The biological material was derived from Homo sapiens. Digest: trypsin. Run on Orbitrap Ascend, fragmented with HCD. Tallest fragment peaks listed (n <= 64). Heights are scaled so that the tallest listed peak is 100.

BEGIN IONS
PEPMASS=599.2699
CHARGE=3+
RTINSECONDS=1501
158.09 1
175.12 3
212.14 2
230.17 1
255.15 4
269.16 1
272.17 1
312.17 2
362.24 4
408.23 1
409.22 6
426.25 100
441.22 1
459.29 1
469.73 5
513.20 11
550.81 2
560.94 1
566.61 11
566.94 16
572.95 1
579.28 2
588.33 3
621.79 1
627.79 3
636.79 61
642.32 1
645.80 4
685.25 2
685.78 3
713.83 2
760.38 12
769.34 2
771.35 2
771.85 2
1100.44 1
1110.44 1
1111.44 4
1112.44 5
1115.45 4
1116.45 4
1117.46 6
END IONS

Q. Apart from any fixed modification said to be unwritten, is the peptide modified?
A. Yes, modified as follows: a TMTpro tag on the N-terminus and phosphorylation on S7.

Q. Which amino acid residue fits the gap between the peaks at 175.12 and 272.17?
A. The gap equals 97.05 and corresponds to proline (P), which has a residue mass of 97.05.

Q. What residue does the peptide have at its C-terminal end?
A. R (arginine).

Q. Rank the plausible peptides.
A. (+304.21)-GPEGDGS(+79.97)RDDPGPR [99%]

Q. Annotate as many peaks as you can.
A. 158.09 is y1-17; 175.12 is y1; 255.15 is y2-17; 272.17 is y2; 312.17 is y3-17; 362.24 is b1; 408.23 is y4-18; 409.22 is y4-17; 426.25 is y4; 459.29 is b2; 469.73 is y9-98(2+); 566.61 is p-98(3+); 566.94 is p-98(3+)+i; 579.28 is b9-98(2+); 588.33 is b3; 636.79 is b10-98(2+); 685.78 is b10(2+); 713.83 is b12-98(2+); 760.38 is b5

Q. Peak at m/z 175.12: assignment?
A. m/z 175.12 is identified as y1, representing the last residue (R), charge 1+.

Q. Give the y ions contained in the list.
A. y1, y2 and y4.